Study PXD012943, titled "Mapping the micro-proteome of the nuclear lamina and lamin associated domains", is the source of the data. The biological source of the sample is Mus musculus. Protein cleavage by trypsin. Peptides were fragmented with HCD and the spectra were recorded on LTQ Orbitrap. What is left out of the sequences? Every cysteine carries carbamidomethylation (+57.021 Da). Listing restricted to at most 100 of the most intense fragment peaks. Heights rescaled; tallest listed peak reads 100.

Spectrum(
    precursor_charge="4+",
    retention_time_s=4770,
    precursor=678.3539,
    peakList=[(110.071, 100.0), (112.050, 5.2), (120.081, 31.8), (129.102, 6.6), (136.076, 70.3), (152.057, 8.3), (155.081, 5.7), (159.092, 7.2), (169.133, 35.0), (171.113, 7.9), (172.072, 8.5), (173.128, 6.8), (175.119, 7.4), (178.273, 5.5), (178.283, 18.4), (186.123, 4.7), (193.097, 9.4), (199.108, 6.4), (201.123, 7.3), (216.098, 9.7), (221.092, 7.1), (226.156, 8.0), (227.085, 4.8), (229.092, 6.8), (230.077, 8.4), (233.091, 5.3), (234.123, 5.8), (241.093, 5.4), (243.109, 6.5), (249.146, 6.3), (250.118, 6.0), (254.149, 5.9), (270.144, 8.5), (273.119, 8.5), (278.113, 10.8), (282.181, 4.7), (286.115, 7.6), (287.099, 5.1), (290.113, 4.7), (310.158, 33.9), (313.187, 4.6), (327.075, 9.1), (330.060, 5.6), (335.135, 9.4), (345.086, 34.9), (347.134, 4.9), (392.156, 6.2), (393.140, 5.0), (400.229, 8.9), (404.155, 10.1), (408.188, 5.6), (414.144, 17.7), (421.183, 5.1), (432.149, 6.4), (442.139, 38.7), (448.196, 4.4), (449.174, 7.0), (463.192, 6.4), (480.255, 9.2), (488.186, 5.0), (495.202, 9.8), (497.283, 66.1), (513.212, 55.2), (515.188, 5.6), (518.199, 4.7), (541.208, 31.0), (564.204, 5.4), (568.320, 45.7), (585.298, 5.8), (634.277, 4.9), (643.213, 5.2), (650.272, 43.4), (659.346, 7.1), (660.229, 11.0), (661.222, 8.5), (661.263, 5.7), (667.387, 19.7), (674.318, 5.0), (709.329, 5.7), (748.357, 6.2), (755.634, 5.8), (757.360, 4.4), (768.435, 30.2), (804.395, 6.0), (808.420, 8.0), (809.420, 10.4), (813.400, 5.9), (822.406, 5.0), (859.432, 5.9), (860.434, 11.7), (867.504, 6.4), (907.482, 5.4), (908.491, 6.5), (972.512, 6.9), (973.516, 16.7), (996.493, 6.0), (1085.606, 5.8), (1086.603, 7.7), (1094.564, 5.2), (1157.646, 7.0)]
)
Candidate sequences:
1. GAGKEAAGK[Biotin]SSGPTSLFAVTVAPPGAR (0.35)
Observed mass: 2709.386 Da
What each peak is: 497.283 [y5]; 568.320 [y6]; 120.081 [immonium F]; 768.435 [y8]; 667.387 [y7]; 480.255 [y5-NH3]; 400.229 [y4]; 1086.603 [y11 iso1]; 175.119 [y1]; 867.504 [y9]; 249.146 [y5^2+]; 804.395 [b16-H2O^2+]; 996.493 [b9]; 813.400 [b16^2+]; 1085.606 [y11]; 585.298 [b7]